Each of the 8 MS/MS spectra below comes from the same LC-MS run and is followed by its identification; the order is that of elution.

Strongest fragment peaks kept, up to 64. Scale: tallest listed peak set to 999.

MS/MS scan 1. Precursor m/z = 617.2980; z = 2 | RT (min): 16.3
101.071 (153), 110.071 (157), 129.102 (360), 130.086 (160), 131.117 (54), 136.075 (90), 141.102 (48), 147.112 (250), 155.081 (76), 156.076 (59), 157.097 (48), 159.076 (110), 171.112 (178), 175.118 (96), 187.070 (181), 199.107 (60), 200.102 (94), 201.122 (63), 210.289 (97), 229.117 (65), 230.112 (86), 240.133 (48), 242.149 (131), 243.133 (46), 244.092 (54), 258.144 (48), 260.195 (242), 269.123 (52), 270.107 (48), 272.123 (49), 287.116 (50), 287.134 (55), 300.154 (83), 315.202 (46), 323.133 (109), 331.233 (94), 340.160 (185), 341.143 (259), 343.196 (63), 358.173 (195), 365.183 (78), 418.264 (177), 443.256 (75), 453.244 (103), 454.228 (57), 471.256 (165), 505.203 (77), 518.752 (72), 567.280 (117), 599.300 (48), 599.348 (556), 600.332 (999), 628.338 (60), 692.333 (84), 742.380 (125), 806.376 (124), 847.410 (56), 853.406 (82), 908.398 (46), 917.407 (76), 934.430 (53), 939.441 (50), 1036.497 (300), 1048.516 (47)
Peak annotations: 147.112 y1 +K, 365.183 y3 +AM[Oxidation], 692.333 y6 +AQQ, 806.376 y7 +N, 934.430 y8 +Q, 187.070 b2 +DA, 300.154 b3 +L, 129.102 y1-18, 130.086 y1-17, 628.338 y6-64, 742.380 y7-64, 917.407 y8-17, 159.076 a2, 101.071 imm(Q)
Ranked matches:
  DALQNAQQAM[Oxidation]K - confident
Mass error: -0.4 ppm
Measured neutral mass: 1232.581 Da
Residues the ladder does not order: D1-A2, A6-Q8, A9-M10

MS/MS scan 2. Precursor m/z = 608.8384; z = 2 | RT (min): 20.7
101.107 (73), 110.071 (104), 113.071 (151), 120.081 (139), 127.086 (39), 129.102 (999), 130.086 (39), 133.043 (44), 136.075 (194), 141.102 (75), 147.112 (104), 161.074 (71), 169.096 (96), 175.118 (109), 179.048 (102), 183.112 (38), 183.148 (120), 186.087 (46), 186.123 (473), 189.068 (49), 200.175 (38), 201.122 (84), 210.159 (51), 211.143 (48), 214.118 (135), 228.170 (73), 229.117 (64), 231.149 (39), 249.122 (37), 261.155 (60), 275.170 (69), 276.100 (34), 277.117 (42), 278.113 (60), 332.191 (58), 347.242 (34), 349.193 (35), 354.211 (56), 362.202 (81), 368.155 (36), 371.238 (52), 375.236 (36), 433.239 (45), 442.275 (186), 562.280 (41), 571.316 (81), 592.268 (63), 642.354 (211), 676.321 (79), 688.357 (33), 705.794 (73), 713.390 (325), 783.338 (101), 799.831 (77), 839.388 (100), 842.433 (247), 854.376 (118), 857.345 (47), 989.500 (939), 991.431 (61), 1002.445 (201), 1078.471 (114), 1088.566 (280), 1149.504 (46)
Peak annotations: 175.118 y1 +R, 371.238 y3 +PV, 442.275 y4 +A, 571.316 y5 +E, 642.354 y6 +A, 713.390 y7 +A, 842.433 y8 +E, 989.500 y9 +F, 1088.566 y10 +V, 228.170 b2 +KV, 375.236 b3 +F, 354.211 y3-17, 210.159 b2-18, 211.143 b2-17, 101.107 a1, 200.175 a2, 347.242 a3, 120.081 imm(F)
Ranked matches:
  KVFEAAEAPVR - confident
Mass error: +0.9 ppm
Measured neutral mass: 1215.662 Da
Residues the ladder does not order: P9-V10

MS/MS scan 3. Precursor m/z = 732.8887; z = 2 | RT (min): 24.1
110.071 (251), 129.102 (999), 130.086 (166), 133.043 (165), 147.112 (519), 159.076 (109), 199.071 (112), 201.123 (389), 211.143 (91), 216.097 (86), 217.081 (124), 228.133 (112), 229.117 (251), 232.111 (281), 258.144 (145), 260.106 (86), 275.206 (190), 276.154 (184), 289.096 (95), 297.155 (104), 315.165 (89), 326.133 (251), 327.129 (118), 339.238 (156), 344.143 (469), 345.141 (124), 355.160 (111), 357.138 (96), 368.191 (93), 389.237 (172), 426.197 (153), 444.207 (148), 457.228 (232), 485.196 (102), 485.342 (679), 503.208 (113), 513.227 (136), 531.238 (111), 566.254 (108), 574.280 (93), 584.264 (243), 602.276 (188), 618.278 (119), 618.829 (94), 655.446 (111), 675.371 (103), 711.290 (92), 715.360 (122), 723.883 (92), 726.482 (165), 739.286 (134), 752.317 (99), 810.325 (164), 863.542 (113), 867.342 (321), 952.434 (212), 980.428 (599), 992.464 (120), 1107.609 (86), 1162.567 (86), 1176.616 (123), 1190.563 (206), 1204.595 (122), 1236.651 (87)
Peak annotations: 147.112 y1 +K, 275.206 y2 +K, 485.342 y4 +PL, 655.446 y6 +GI, 726.482 y7 +A, 863.542 y8 +H, 1107.609 y10 +ED, 1236.651 y11 +E, 618.829 y11^2, 675.371 y12^2 +L, 229.117 b2 +DL, 739.286 b6, 810.325 b7 +A, 867.342 b8 +G, 980.428 b9 +I, 1190.563 b11 +PL, 129.102 y1-18, 130.086 y1-17, 201.123 a2, 711.290 a6, 952.434 a9, 1162.567 a11, 723.883 precursor-18^2, 339.238 internal PLK, 110.071 imm(H)
Ranked matches:
  DLEEDHAGIPLKK - confident
Mass error: +0.6 ppm
Measured neutral mass: 1463.763 Da
Residues the ladder does not order: E4-D5, P10-L11

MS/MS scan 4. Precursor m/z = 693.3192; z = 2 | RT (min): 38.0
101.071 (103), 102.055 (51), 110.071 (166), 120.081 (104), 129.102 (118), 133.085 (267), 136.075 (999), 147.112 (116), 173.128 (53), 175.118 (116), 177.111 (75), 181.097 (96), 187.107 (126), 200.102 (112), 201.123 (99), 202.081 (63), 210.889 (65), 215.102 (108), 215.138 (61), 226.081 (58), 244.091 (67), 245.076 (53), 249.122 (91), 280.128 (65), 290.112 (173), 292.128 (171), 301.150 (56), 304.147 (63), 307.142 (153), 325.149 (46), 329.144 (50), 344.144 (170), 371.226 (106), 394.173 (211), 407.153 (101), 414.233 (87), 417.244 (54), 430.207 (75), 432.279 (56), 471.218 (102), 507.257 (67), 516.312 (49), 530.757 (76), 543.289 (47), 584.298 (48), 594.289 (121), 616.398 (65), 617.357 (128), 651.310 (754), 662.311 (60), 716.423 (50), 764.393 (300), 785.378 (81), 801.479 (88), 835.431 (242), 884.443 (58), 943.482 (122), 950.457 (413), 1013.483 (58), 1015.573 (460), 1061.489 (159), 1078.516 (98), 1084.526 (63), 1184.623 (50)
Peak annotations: 147.112 y1 +K, 307.142 y2 +C[Carbamidomethyl], 394.173 y3 +S, 507.257 y4 +L, 594.289 y5 +S, 651.310 y6 +G, 764.393 y7 +I, 835.431 y8 +A, 950.457 y9 +D, 1078.516 y10 +Q, 129.102 y1-18, 530.757 y10-18^2, 290.112 b3-18, 1061.489 b11-18, 280.128 a3, 173.128 internal SL-28, 201.123 internal SL, 244.091 internal QD, 292.128 internal YQ, 371.226 internal IGSL, 407.153 internal YQD, 101.071 imm(Q), 136.075 imm(Y)
Ranked matches:
  GSYQDAIGSLSC[Carbamidomethyl]K - confident
Mass error: -3.9 ppm
Measured neutral mass: 1384.624 Da
Residues the ladder does not order: G1-Y3

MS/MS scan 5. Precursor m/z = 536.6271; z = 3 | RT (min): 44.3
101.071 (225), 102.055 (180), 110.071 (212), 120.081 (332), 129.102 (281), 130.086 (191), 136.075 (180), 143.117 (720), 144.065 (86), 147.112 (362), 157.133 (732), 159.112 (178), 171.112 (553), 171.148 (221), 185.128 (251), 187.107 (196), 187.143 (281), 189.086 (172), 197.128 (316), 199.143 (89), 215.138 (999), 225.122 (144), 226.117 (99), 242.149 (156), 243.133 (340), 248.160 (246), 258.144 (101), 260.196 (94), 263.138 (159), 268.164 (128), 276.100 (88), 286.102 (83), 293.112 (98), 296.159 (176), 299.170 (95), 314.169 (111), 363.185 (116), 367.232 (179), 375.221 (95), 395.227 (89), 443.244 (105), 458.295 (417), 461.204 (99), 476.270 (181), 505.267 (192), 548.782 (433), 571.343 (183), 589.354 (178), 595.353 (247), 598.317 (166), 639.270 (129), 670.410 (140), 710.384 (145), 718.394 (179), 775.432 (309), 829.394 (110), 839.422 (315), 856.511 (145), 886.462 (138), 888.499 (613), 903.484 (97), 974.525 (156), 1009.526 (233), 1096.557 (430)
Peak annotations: 147.112 y1 +K, 260.196 y2 +I, 458.295 y4 +PT, 595.353 y5 +H, 710.384 y6 +D, 839.422 y7 +E, 1009.526 y9 +GL, 505.267 y9^2, 1096.557 y10 +S, 548.782 y10^2, 598.317 y11^2 +V, 243.133 b2 +EL, 314.169 b3 +A, 129.102 y1-18, 130.086 y1-17, 225.122 b2-18, 296.159 b3-18, 395.227 b4-18, 102.055 a1, 215.138 a2, 258.144 internal SGL, 110.071 imm(H)
Ranked matches:
  ELAVVSGLEDHPTIK - confident
Mass error: +1.8 ppm
Measured neutral mass: 1606.859 Da
Residues the ladder does not order: E1-L2, G7-L8, P12-T13

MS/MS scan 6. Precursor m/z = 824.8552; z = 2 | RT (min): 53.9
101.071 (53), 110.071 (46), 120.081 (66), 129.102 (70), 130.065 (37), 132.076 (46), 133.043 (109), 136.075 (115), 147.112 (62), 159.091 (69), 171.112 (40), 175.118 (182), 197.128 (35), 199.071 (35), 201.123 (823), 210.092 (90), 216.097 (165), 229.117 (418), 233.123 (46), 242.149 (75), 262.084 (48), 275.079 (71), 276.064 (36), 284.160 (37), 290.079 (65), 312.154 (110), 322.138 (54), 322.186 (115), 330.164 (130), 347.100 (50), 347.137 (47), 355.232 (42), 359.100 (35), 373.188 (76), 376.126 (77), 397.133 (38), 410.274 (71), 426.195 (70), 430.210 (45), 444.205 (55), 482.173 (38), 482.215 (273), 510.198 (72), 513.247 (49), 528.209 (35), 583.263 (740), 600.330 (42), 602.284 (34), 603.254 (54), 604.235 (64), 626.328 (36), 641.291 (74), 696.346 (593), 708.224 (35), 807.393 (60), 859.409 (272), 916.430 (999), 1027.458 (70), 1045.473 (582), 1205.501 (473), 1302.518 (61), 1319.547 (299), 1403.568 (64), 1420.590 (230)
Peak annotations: 175.118 y1 +R, 322.186 y2 +F, 482.215 y3 +C[Carbamidomethyl], 583.263 y4 +T, 696.346 y5 +I, 859.409 y6 +Y, 430.210 y6^2, 916.430 y7 +G, 1045.473 y8 +E, 1205.501 y9 +C[Carbamidomethyl], 603.254 y9^2, 1319.547 y10 +N, 1420.590 y11 +T, 229.117 b2 +DI, 330.164 b3 +T, 444.205 b4 +N, 604.235 b5 +C[Carbamidomethyl], 1027.458 y8-18, 1302.518 y10-17, 1403.568 y11-17, 312.154 b3-18, 426.195 b4-18, 201.123 a2, 216.097 internal TN, 262.084 internal TC[Carbamidomethyl], 275.079 internal NC[Carbamidomethyl], 290.079 internal C[Carbamidomethyl]E, 347.100 internal C[Carbamidomethyl]EG, 376.126 internal TNC[Carbamidomethyl], 120.081 imm(F), 133.043 imm(C(cam)), 136.075 imm(Y)
Ranked matches:
  DITNC[Carbamidomethyl]EGYITC[Carbamidomethyl]FR - confident
Mass error: -3.8 ppm
Measured neutral mass: 1647.696 Da
Residues the ladder does not order: D1-I2

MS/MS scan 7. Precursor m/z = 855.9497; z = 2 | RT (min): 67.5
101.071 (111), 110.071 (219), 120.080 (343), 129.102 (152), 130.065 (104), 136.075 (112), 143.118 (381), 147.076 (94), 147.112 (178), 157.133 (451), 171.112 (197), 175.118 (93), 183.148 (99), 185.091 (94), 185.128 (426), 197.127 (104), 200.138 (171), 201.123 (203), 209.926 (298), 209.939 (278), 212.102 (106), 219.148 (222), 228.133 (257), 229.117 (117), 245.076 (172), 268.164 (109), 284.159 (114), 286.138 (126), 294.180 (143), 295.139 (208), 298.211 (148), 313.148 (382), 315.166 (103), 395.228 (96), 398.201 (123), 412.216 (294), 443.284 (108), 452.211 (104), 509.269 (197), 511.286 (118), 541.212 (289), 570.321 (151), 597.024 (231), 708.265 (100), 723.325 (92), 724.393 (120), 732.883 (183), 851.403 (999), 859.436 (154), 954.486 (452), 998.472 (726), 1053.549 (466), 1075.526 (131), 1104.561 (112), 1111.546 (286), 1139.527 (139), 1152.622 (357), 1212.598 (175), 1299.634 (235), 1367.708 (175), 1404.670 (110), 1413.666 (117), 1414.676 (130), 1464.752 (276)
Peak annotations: 147.112 y1 +K, 395.228 y3 +FT, 509.269 y4 +N, 851.403 y7 +PNM, 998.472 y8 +F, 1111.546 y9 +I, 1212.598 y10 +T, 1299.634 y11 +S, 1413.666 y12 +N, 185.128 b2 +AI, 298.211 b3 +I, 129.102 y1-18, 157.133 a2, 315.166 internal INS, 120.080 imm(F), 1414.676 y12+i
Ranked matches:
  AIINSTIFPNMNFTK - confident
Mass error: +2.2 ppm
Measured neutral mass: 1709.885 Da
Residues the ladder does not order: A1-I2, P9-M11, F13-T14

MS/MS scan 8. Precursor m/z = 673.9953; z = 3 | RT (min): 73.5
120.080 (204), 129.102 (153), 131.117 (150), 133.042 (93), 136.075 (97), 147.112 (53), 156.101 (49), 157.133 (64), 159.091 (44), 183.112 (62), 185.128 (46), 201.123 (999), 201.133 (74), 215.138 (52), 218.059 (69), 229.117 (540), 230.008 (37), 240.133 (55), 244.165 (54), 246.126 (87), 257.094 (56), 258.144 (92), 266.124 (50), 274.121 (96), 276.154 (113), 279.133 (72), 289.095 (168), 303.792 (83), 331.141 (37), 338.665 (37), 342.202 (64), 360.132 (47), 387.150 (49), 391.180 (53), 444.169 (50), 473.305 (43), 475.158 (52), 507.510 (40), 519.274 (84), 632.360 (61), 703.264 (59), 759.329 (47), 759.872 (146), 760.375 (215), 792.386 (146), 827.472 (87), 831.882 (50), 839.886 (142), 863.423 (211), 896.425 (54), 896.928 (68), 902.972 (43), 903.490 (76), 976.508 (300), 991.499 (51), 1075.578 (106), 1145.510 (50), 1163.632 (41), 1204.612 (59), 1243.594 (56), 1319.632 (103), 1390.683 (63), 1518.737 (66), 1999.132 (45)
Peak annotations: 147.112 y1 +K, 276.154 y2 +E, 391.180 y3 +D, 519.274 y4 +K, 632.360 y5 +L, 792.386 y6 +C[Carbamidomethyl], 863.423 y7 +A, 976.508 y8 +L, 1075.578 y9 +V, 1204.612 y10 +E, 1319.632 y11 +D, 1390.683 y12 +A, 1518.737 y14 +GA, 759.872 y14^2, 839.886 y15^2 +C[Carbamidomethyl], 896.425 y16^2 +L, 229.117 b2 +DI, 342.202 b3 +L, 129.102 y1-18, 258.144 y2-18, 201.123 a2, 157.133 internal LA-28, 185.128 internal LA, 218.059 internal C[Carbamidomethyl]G, 246.126 internal LC[Carbamidomethyl]-28, 274.121 internal LC[Carbamidomethyl], 289.095 internal C[Carbamidomethyl]GA, 331.141 internal LC[Carbamidomethyl]G, 360.132 internal C[Carbamidomethyl]GAA, 387.150 internal AADE, 133.042 imm(C(cam)), 760.375 y14^2+i, 896.928 y16^2+i
Ranked matches:
  DILC[Carbamidomethyl]GAADEVLAC[Carbamidomethyl]LKDEK - confident
Mass error: -0.6 ppm
Measured neutral mass: 2018.964 Da
Residues the ladder does not order: D1-I2, G5-A6

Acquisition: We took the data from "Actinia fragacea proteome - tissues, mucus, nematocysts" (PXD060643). The sample was prepared from Actinia fragacea. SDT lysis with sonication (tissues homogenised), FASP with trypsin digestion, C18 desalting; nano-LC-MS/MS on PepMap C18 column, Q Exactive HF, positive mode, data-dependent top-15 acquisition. The sample: extract: SDT buffer protein extract, trypsin digest. enzyme=trypsin. The mass spectrometer was Q Exactive HF.